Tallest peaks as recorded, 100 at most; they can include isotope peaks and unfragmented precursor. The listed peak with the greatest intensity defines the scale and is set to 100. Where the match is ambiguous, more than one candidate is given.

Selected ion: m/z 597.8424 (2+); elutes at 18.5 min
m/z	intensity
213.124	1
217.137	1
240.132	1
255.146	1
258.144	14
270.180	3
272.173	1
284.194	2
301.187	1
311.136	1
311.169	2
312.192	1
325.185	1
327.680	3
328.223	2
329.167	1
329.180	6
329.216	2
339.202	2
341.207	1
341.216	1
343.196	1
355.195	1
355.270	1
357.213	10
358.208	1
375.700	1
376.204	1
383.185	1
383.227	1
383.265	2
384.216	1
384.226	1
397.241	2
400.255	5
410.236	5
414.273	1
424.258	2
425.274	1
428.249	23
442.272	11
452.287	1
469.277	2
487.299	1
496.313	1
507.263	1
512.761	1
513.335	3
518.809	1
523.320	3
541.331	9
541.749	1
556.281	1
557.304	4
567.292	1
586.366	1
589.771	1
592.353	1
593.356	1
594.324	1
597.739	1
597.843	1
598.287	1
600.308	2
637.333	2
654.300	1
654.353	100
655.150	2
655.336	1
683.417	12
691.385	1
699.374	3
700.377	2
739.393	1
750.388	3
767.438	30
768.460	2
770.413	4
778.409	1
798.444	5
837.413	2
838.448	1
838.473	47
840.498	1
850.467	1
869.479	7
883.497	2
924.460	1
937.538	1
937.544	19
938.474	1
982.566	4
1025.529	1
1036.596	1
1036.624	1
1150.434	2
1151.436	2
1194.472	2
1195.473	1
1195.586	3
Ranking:
* ASVVALPDGLPR [75%]
* SAVVALPDGLPR [10%]
Another sequence also explains some of the peaks.
Precursor neutral mass: 1193.670 Da
Labelled peaks, assuming the first: y2 272.173, y4 442.272, y5 557.304, y6 654.353, y6++ 327.680, y7 767.438, y7++ 384.216, y8 838.473, y9 937.544, y9++ 469.277, y10 1036.624, y10++ 518.809, b3 258.144, b4 357.213, b5 428.249, b6 541.331, y2-NH3 255.146, y6-NH3 637.333, b3-H2O 240.132, b4-H2O 339.202, b5-H2O 410.236, b6-H2O 523.320, a4 329.216, a5 400.255, a6 513.335, precursor++ 597.843, VVA internal 270.180, VAL internal 284.194, VVAL internal 383.265

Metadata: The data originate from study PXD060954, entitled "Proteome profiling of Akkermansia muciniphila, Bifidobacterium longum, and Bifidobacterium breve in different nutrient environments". The sample was sourced from Akkermansia muciniphila ATCC BAA-835. Sample conditions: strain: ATCC BAA-835; treatment: monoculture; medium: BHI base medium; material: cell pellet; time: 24 h. Digestion: trypsin. Instrument used: timsTOF Pro.